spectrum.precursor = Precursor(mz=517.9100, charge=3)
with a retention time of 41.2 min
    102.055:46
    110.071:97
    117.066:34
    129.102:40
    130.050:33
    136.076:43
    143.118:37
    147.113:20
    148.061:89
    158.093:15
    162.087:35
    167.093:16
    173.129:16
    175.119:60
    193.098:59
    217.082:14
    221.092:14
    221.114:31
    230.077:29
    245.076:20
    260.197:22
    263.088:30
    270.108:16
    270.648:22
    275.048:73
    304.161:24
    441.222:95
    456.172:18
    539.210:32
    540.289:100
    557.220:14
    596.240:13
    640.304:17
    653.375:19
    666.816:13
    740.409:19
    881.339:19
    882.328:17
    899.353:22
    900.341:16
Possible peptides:
- [+57.0215]-SQHGESESIVHER (0.65)
What each peak is: 540.289 is y4; 110.071 is Imm-H; 441.222 is y3; 175.119 is y1; 102.055 is Imm-E; 117.066 is a1; 221.114 is y3^2+; 304.161 is y2; 270.648 is y4^2+; 899.353 is b8; 653.375 is y5; 740.409 is y6; 881.339 is b8-H2O; 640.304 is y11^2+; 882.328 is b8-NH3; 158.093 is y1-NH3; 217.082 is internal ES; 596.240 is b5

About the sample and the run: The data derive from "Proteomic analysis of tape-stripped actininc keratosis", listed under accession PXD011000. The sample originates from Homo sapiens. Protein cleavage by trypsin. Precursors were fragmented using HCD; instrument: Q Exactive.